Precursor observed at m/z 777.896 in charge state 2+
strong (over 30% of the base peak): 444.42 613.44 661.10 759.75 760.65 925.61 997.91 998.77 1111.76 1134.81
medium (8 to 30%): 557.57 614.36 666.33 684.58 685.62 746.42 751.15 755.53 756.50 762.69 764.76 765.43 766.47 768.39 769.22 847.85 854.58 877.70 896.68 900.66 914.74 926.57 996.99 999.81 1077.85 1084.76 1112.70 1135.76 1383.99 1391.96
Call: YAWGYDELLPLSK - confident
Elemental formula: C75H107N15O21; Bond coverage: 8 of 12; Order not fixed by the main ion series: E7-L8, P10-K13
Ions assigned:
444.42,y4
557.57,y5
914.74,y8
1077.85,y9
1134.81,y10
661.10,y11²⁺
1391.96,y12
756.50,b6
998.77,b8
1111.76,b9
896.68,y8-H2O
613.44,a5
999.81,b8 isotope
1112.70,b9 isotope
1135.76,y10 isotope

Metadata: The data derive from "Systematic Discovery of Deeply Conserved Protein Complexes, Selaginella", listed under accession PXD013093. Origin (species): Selaginella moellendorffii. Conditions of this sample: run type: fraction series; material: green tissue; extract: native protein extract, size exclusion chromatography; fraction: SEC fraction 05. The proteins were cleaved with trypsin. Tandem mass spectra were obtained on Orbitrap Fusion Lumos. Fragment m/z values are accurate only to about 0.5.